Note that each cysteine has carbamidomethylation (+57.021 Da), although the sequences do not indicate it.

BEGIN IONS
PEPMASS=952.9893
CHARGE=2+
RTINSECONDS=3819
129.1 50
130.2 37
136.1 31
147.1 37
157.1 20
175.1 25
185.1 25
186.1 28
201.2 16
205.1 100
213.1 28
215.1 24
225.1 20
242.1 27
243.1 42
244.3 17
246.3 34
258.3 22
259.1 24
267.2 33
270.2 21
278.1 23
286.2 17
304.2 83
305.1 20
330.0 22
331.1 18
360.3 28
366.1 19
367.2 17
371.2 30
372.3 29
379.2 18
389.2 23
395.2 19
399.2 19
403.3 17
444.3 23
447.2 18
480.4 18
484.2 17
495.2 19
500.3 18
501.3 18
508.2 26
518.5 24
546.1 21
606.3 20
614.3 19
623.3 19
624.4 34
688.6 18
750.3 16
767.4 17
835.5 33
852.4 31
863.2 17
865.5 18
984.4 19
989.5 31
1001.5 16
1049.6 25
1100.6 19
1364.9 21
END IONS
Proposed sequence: FGVLELQEHLDTYNVK
Match confidence: confident
Modified residues: none
Formula: C87H133N21O27
Calculated mass: 1903.9680 Da
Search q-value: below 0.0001
Residues whose order the peaks leave open: F1-G2, L4-E8, L10-D11, T12-Y13
What each peak is: [(147.1, "y1 +K"), (246.3, "y2 +V"), (360.3, "y3 +N"), (624.4, "y5 +TY"), (852.4, "y7 +LD"), (989.5, "y8 +H"), (495.2, "y8 2+"), (205.1, "b2 +FG"), (304.2, "b3 +V"), (129.1, "y1-H2O"), (606.3, "y5-H2O"), (286.2, "b3-H2O"), (399.2, "b4-H2O"), (389.2, "a4"), (136.1, "immonium Y")]

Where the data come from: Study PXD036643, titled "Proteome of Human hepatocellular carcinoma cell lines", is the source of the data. Sample organism: Homo sapiens. Experimental condition: run type: fraction series; strain: HCCLM3; material: cultured cells; health: hepatocellular carcinoma; medium: DMEM with 10% fetal bovine serum; extract: whole-cell lysate tryptic peptides, high-pH reversed-phase fractionated; fraction: 5. The proteins had been digested by trypsin. Recorded with HCD fragmentation (instrument: Q Exactive HF). Fragment masses are of low resolution, good to about 0.5 m/z.